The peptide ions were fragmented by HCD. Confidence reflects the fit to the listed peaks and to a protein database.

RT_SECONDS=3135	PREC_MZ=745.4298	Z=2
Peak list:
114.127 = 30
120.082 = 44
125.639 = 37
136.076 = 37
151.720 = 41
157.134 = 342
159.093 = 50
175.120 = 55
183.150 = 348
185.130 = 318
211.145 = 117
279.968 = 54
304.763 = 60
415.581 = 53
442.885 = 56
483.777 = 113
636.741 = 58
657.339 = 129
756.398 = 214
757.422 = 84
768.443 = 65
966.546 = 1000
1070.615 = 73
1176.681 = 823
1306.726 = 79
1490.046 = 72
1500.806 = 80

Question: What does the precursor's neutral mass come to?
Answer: Subtract 1.00728 from the m/z and multiply the result by 2: 1488.845 Da.

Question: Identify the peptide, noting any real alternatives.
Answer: ALEPLPIVYYVGR (confident, 99%)

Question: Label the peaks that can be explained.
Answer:
mz,ion
136.076,immonium Y
157.134,a2+
175.120,y1+
183.150,int(PL-CO)
185.130,b2+
211.145,int(PL)
483.777,y8++
657.339,y5+
756.398,y6+
966.546,y8+
1176.681,y10+

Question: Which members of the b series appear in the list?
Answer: b2.